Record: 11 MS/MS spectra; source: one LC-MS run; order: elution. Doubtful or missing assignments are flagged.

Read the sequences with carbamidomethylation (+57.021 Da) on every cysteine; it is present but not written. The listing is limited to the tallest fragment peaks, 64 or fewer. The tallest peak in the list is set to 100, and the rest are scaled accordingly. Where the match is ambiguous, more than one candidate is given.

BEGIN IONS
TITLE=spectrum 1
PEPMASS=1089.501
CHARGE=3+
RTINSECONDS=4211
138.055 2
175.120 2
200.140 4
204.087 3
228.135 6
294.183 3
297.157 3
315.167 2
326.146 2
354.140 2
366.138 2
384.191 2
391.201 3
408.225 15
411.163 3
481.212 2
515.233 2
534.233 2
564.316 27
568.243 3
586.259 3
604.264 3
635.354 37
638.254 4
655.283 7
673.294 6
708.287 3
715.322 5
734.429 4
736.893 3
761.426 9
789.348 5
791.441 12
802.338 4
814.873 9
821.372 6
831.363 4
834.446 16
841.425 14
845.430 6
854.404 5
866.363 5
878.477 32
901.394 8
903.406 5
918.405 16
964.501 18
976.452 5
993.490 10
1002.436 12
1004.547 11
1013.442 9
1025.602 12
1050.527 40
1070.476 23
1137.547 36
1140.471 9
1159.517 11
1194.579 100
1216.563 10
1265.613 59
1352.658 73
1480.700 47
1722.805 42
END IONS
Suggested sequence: NLSSPSSSSASSSAYQGGQGASAGSGDSGVAGVNFK as its M+3 isotope - 0.98
Marked peaks:
a2 200.140
b2 228.135
y2 294.183
b3-H2O 297.157
b3 315.167
b4-H2O 384.191
y3-NH3 391.201
y3 408.225
y5 564.316
y6 635.354
y7 734.429
y8 791.441
y9 878.477
b10-NH3 901.394
b10 918.405
y10 993.490
y11 1050.527
y12 1137.547
y13 1194.579
y14 1265.613
y15 1352.658
y17 1480.700
y20 1722.805

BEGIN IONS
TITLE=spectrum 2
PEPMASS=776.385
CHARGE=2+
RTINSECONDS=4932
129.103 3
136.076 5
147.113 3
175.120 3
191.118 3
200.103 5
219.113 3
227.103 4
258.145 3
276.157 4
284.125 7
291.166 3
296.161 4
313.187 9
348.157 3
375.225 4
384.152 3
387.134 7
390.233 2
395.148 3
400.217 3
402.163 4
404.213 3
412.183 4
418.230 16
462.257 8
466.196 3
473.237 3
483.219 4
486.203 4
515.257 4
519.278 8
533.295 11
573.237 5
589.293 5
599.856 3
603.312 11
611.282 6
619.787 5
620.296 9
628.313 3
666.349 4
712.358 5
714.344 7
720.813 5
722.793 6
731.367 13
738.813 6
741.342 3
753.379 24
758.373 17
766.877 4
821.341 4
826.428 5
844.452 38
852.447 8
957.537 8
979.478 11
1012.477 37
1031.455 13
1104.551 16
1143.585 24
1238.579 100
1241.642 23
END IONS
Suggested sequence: QALPECVSFTPSSK as its M+1 isotope - 0.99
Marked peaks:
y1-H2O 129.103
y1 147.113
b2 200.103
PE internal 227.103
b3-NH3 296.161
b3 313.187
PEC internal 387.134
y4-H2O 400.217
y4 418.230
PECV internal 486.203
y5 519.278
PECVS internal 573.237
y11-NH3++ 611.282
y11++ 619.787
y6 666.349
y7 753.379
precursor-H2O++ 766.877
y8 852.447
y9 1012.477
y11 1238.579

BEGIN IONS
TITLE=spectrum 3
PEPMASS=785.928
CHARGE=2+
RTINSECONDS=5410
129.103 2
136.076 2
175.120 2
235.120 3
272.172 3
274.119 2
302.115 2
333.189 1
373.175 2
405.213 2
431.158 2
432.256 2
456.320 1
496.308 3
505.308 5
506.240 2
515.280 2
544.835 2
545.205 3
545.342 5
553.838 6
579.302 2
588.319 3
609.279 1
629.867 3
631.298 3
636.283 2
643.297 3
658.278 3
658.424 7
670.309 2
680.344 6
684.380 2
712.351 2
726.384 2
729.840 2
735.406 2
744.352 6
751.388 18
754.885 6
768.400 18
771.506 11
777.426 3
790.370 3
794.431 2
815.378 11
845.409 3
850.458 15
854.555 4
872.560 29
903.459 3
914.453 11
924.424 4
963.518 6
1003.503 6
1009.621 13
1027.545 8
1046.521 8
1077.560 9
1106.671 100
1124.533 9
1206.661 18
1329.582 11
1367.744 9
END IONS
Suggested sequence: TTCTPHTLLLVASR as its M+1 isotope - 0.99
Marked peaks:
y1 175.120
PH internal 235.120
y3 333.189
y4 432.256
y9-H2O++ 496.308
y9++ 505.308
y10-H2O++ 544.835
y5 545.342
y10++ 553.838
y6 658.424
y12++ 684.380
y13-NH3++ 726.384
y7 771.506
y8-H2O 854.555
y8 872.560
y9 1009.621
y10 1106.671
y12 1367.744

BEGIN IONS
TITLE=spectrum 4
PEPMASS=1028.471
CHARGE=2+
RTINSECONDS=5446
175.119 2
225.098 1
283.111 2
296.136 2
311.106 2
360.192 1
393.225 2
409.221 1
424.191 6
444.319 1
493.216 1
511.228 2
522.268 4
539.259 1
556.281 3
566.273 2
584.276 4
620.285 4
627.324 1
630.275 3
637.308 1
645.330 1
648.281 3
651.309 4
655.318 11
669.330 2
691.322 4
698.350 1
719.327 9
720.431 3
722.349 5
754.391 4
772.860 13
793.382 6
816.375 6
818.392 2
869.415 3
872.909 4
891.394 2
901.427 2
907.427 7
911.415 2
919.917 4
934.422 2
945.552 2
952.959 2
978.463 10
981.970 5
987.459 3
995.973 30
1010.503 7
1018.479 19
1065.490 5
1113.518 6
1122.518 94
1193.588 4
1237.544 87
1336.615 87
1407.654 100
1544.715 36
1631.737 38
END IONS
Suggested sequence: M[Oxidation]YLSHAVDGSANAAEEAFR as its M+1 isotope - 0.99
Marked peaks:
y1 175.119
SH internal 225.098
a2 283.111
SHA internal 296.136
b2 311.106
b3-CH4SO 360.192
y3 393.225
LSHA internal 409.221
b3 424.191
b4-H2O 493.216
b4 511.228
y4 522.268
a5 620.285
b5-H2O 630.275
b5 648.281
y5 651.309
b6-CH4SO 655.318
a6 691.322
b6 719.327
y6 722.349
b7-CH4SO 754.391
y15++ 772.860
y7 793.382
y16++ 816.375
b7 818.392
b8-CH4SO 869.415
y17++ 872.909
y8 907.427
y9 978.463
precursor-CH4SO++ 995.973
y10 1065.490
y11 1122.518
y12 1237.544
y13 1336.615
y14 1407.654
y15 1544.715
y16 1631.737

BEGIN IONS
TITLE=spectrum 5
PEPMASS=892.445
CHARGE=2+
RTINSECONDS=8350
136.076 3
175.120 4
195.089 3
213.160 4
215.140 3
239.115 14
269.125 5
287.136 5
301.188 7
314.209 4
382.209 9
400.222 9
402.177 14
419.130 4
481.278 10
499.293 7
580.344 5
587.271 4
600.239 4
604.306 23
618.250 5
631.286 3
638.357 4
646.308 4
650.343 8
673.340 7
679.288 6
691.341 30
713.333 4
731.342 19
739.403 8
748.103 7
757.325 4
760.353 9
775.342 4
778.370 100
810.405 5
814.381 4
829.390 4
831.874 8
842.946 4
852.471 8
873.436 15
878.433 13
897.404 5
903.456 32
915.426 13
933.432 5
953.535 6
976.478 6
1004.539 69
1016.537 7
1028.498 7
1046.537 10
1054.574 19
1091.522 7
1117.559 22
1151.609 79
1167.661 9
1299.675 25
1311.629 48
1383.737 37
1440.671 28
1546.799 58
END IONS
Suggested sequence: VLEECFLLSSPASSSR as its M+2 isotope - 0.99
Marked peaks:
y1 175.120
b2 213.160
a3 314.209
y6 604.306
y7 691.341
y8-H2O 760.353
y8 778.370
y9-H2O 873.436
y10 1004.539
y11 1151.609
y12 1311.629
y13 1440.671

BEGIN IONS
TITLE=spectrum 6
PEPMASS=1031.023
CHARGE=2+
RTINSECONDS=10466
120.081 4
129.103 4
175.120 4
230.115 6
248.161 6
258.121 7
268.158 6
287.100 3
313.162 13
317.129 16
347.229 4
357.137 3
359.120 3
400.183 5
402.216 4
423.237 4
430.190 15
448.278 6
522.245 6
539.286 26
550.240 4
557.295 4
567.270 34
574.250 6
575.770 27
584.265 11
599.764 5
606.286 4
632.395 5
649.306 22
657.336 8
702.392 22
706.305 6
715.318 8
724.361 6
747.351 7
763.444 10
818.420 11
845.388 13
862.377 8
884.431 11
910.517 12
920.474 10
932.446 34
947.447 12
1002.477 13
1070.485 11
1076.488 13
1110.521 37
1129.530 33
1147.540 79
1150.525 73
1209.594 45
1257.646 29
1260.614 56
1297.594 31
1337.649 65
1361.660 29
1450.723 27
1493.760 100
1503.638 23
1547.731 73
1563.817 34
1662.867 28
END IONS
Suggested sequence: CVGIHPTNAEAFMALTVTK as its M+1 isotope - 0.90
Marked peaks:
Imm-F 120.081
y1-H2O 129.103
y2 248.161
b3 317.129
y3 347.229
y4 448.278
b5 567.270
b11++ 575.770
PTNAEA internal 584.265
y6 632.395
b12++ 649.306
b13-NH3++ 706.305
b7-H2O 747.351
y7 763.444
b8-NH3 862.377
y8 910.517
b9-H2O 932.446
b11 1150.525
b12 1297.594
y14 1493.760

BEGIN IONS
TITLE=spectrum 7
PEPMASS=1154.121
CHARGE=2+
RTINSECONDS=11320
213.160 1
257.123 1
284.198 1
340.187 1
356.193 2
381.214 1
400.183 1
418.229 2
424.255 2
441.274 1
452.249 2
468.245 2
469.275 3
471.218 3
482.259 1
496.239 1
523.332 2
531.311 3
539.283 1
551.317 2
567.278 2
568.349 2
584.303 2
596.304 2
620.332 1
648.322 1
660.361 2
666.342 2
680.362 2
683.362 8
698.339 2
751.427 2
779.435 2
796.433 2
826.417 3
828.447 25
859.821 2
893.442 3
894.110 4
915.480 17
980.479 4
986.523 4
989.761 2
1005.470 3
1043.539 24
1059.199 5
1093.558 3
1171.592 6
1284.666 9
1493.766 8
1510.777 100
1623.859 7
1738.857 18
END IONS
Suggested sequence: LVAANVDLPELQGASPAEIAEAK as its M+1 isotope - 0.99
Marked peaks:
b2 213.160
AAN internal 257.123
b3 284.198
LPE internal 340.187
VAAN internal 356.193
ANVD internal 400.183
y4 418.229
b5-NH3 452.249
PELQ internal 468.245
b5 469.275
PAEIA internal 482.259
y5 531.311
b6-NH3 551.317
b6 568.349
PELQGA internal 596.304
y6 660.361
b7-NH3 666.342
b7 683.362
b8-NH3 779.435
y8 828.447
y9 915.480
y10 986.523
y11 1043.539
y12 1171.592
y13 1284.666
y15-NH3 1493.766
y15 1510.777
y16 1623.859
y17 1738.857

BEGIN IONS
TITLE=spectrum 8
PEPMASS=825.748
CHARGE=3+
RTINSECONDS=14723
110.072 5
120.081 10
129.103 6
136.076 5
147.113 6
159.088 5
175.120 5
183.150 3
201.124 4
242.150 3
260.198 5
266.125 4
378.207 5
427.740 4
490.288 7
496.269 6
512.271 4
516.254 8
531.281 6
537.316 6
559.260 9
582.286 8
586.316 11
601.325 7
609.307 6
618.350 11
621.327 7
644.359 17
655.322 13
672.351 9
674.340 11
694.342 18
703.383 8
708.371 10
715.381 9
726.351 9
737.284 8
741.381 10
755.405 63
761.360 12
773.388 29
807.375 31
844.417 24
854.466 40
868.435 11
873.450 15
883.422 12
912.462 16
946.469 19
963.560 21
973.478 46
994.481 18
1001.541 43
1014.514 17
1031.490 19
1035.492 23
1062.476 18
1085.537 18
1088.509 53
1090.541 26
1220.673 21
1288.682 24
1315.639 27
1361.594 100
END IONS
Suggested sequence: none found

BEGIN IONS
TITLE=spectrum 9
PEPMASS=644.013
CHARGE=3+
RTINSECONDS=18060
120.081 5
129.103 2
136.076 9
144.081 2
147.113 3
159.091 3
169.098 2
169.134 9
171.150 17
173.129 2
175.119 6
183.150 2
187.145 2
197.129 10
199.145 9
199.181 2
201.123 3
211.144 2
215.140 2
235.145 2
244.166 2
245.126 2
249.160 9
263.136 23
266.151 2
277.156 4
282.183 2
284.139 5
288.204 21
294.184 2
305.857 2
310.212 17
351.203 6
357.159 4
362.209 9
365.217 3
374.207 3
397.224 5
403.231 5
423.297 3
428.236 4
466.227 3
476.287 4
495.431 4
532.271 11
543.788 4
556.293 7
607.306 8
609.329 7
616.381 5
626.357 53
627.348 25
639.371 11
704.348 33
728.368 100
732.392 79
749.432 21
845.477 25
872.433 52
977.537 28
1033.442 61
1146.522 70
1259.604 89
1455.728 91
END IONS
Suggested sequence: VVYLPVLLSGIQCDGFK and a sodium ion in place of a proton (+21.982 Da), position not fixed by the fragments - 0.90
Marked peaks:
Imm-F 120.081
y1-H2O 129.103
Imm-Y 136.076
y1 147.113
PV-CO internal 169.134
a2 171.150
LS-CO internal 173.129
LP-CO internal 183.150
PV internal 197.129
b2 199.145
LS internal 201.123
LP internal 211.144
y2-NH3 277.156
y2 294.184
LPV internal 310.212
y3 351.203
b3 362.209
YLP internal 374.207
LPVL internal 423.297
y13++ 728.368
y9 1033.442
y10 1146.522
y11 1259.604
y13 1455.728

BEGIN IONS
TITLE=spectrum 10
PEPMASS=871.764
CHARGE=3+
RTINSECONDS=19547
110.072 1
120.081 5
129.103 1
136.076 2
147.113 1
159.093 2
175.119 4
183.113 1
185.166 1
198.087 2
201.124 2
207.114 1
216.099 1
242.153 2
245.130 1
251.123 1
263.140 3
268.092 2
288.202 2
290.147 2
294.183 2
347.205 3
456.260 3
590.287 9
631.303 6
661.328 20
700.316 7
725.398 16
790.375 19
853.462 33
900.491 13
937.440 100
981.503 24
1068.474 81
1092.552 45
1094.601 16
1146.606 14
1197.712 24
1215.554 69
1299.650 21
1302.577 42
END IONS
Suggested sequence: LLDHFVQQLSQSFMFEANEATR as its M+2 isotope - 0.99
Marked peaks:
Imm-H 110.072
Imm-F 120.081
y1 175.119
LS-H2O internal 183.113
SQ-H2O internal 198.087
LS internal 201.124
SQ internal 216.099
QL internal 242.153
y3 347.205
y5 590.287
y6 661.328
b6 725.398
y7 790.375
b7 853.462
y8 937.440
b8 981.503
y9 1068.474
b9 1094.601
y10 1215.554
y11 1302.577

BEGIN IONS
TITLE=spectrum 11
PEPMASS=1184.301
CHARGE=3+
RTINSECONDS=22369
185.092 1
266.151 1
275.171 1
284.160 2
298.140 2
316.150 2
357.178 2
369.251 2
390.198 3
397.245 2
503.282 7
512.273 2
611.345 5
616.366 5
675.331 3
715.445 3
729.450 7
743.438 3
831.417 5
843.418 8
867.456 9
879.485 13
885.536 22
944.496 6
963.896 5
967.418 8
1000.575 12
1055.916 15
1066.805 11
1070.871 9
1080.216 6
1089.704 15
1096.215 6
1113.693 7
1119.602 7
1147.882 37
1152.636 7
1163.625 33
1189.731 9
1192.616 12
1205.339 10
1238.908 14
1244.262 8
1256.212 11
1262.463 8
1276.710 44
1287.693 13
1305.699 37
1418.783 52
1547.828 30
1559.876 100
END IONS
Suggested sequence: DTVLTVLHPDTIIENAADAPSVLYDGVLILDAGK as its M+2 isotope - 0.85; or DTVLTVLHPDTIIEN[Deamidated]AADAPSVLYDGVLILDAGK as its M+1 isotope - 0.15
Deamidation and a 13C precursor both add about 1 Da.
Marked peaks (best match):
PS internal 185.092
PSV-H2O internal 266.151
y3 275.171
PSV internal 284.160
b3-H2O 298.140
b3 316.150
IEN internal 357.178
y4 390.198
PSVL internal 397.245
y5 503.282
b5-H2O 512.273
b6-H2O 611.345
y6 616.366
PSVLYD internal 675.331
y7 729.450
b8 879.485
y9 885.536
y19++ 944.496
y10 1000.575
y11 1163.625
b11 1192.616
y12 1276.710
b12-H2O 1287.693
b12 1305.699
b13 1418.783
b14 1547.828
y15 1559.876

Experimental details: The study's record names Homo sapiens and Toxoplasma gondii RH. The sample: strain: RH AP2XII-1 mAID / AP2XI-2 mAID; material: infected human foreskin fibroblast cells; genotype: AP2XII-1 and AP2XI-2 conditional double knockdown (auxin-inducible degron); treatment: indole-3-acetic acid (AP2 depletion); time: 48 h; medium: DMEM with 10% fetal bovine serum. Proteins were proteolysed with trypsin. MS instrument: Q Exactive HF.